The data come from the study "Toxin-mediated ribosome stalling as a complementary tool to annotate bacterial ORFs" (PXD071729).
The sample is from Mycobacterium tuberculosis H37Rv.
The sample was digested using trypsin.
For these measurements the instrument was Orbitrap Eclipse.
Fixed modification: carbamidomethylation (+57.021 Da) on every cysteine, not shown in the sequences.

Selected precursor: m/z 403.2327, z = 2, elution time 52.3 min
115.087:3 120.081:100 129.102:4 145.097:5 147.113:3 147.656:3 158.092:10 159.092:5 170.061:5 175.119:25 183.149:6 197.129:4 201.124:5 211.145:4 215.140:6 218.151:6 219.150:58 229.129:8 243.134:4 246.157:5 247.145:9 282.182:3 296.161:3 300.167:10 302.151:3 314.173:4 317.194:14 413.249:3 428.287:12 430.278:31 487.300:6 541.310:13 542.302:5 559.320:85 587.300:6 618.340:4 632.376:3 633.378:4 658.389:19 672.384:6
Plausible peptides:
#1 FVELAAR: near certain
Modifications: none; Formula: C37H60N10O10; Theoretical neutral mass: 804.4494 Da; Mass error: +1.8 ppm; Share of listed intensity explained: 80%; Measured neutral mass: 804.451 Da; Order not fixed by the main ion series: none
Ion assignments:
120.081 immonium F
158.092 y1-NH3
175.119 y1
215.140 EL-CO internal
219.150 a2
229.129 y2-NH3
243.134 EL internal
246.157 y2
247.145 b2
296.161 ELA-H2O internal
300.167 y3-NH3
314.173 ELA internal
317.194 y3
413.249 y4-NH3
430.278 y4
541.310 y5-H2O
542.302 b5-H2O
559.320 y5
658.389 y6